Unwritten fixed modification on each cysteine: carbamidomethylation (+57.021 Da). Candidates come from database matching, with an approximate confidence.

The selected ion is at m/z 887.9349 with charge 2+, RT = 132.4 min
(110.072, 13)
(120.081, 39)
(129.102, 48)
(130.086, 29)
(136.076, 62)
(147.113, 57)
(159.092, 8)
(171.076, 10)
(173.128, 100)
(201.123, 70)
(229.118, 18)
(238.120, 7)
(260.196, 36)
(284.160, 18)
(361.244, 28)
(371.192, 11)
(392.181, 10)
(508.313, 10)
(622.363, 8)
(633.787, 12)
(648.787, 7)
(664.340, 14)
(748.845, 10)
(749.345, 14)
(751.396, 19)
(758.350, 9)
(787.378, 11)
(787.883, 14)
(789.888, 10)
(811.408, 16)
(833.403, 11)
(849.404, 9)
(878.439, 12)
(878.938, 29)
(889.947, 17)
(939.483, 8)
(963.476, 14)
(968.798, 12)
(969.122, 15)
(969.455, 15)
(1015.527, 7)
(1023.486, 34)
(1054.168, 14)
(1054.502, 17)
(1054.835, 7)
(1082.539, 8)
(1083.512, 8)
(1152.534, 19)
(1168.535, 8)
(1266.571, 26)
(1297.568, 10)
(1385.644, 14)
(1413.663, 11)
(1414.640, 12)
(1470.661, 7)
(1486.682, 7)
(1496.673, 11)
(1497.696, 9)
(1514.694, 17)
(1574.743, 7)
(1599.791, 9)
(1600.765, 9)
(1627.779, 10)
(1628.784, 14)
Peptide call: SIYGSRFPDENFTLK with an M+1 precursor
Probability correct: 90%
PTMs: none
Theoretical neutral mass: 1772.8733 Da
Matched intensity: 69%
Cleavages seen: 9 of 14
Protein match: Peptidyl-prolyl cis-trans isomerase F, mitochondrial (PPIF, P30405)
Protein's organism: Homo sapiens
Order taken from the database: S1-I2, Y3-R6, P8-D9
Ions assigned:
(110.072, 13) <?>
(120.081, 39) <Imm-F>
(129.102, 48) <y1-H2O+>
(130.086, 29) <y1-NH3+>
(136.076, 62) <Imm-Y>
(147.113, 57) <y1+>
(159.092, 8) <?>
(171.076, 10) <?>
(173.128, 100) <a2+>
(201.123, 70) <b2+>
(229.118, 18) <?>
(238.120, 7) <?>
(260.196, 36) <y2+>
(284.160, 18) <?>
(361.244, 28) <y3+>
(371.192, 11) <?>
(392.181, 10) <?>
(508.313, 10) <y4+>
(622.363, 8) <y5+>
(633.787, 12) <b11++>
(648.787, 7) <?>
(664.340, 14) <b6+>
(748.845, 10) <b13-H2O++>
(749.345, 14) <b13-NH3++>
(751.396, 19) <y6+>
(758.350, 9) <?>
(787.378, 11) <y13++>
(787.883, 14) <y13++ M+1>
(789.888, 10) <?>
(811.408, 16) <b7+>
(833.403, 11) <?>
(849.404, 9) <y7-NH3+>
(878.439, 12) <precursor-H2O++>
(878.938, 29) <precursor-NH3++>
(889.947, 17) <?>
(939.483, 8) <?>
(963.476, 14) <y8+>
(968.798, 12) <?>
(969.122, 15) <?>
(969.455, 15) <?>
(1015.527, 7) <?>
(1023.486, 34) <b9+>
(1054.168, 14) <?>
(1054.502, 17) <?>
(1054.835, 7) <?>
(1082.539, 8) <?>
(1083.512, 8) <?>
(1152.534, 19) <b10+>
(1168.535, 8) <?>
(1266.571, 26) <b11+>
(1297.568, 10) <?>
(1385.644, 14) <?>
(1413.663, 11) <?>
(1414.640, 12) <?>
(1470.661, 7) <?>
(1486.682, 7) <?>
(1496.673, 11) <b13-H2O+>
(1497.696, 9) <?>
(1514.694, 17) <b13+>
(1574.743, 7) <?>
(1599.791, 9) <?>
(1600.765, 9) <?>
(1627.779, 10) <b14+>
(1628.784, 14) <b14+ M+1>

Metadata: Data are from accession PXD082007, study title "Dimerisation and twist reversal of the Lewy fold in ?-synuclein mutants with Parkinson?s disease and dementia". Organism(s): Homo sapiens. Experimental condition: material: brain; extract: sarkosyl-insoluble fraction; method: label-free LC-MS/MS, Q Exactive Plus. For digestion, trypsin was used. Fragmentation method: HCD.